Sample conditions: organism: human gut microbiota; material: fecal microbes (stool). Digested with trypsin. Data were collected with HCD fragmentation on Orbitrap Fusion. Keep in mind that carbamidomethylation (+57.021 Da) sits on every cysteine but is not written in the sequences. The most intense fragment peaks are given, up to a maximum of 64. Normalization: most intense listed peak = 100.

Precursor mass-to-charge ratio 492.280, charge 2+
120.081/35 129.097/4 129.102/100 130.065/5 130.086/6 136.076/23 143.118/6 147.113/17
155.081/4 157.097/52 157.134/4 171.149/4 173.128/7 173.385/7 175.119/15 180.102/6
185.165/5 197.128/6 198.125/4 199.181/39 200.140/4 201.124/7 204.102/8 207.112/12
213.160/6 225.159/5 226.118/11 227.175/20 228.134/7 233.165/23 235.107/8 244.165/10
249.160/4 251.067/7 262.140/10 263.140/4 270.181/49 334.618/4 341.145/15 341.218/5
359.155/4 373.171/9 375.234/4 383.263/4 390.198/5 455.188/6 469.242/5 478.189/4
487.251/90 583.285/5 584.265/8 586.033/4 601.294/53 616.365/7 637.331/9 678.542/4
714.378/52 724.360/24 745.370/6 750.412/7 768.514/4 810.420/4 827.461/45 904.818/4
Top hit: [+43.0058]-ILLNPQDK
Confidence in the match: probable, 90%
Could also be: none in contention
Matched intensity: 66%; Bond coverage: 7 of 7; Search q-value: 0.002; Order not fixed by the main ion series: none
Ions assigned:
147.113: y(1)
262.140: y(2)
390.198: y(3)
487.251: y(4)
601.294: y(5)
714.378: y(6)
827.461: y(7)
157.097: b(1)
270.181: b(2)
383.263: b(3)
130.086: y(1)-NH3
373.171: y(3)-NH3
469.242: y(4)-H2O
583.285: y(5)-H2O
584.265: y(5)-NH3
129.102: a(1)
198.125: int PQ-CO
199.181: int LL-CO
200.140: int LN-CO
226.118: int PQ
227.175: int LL
228.134: int LN
341.145: int PQD
341.218: int LLN
455.188: int NPQD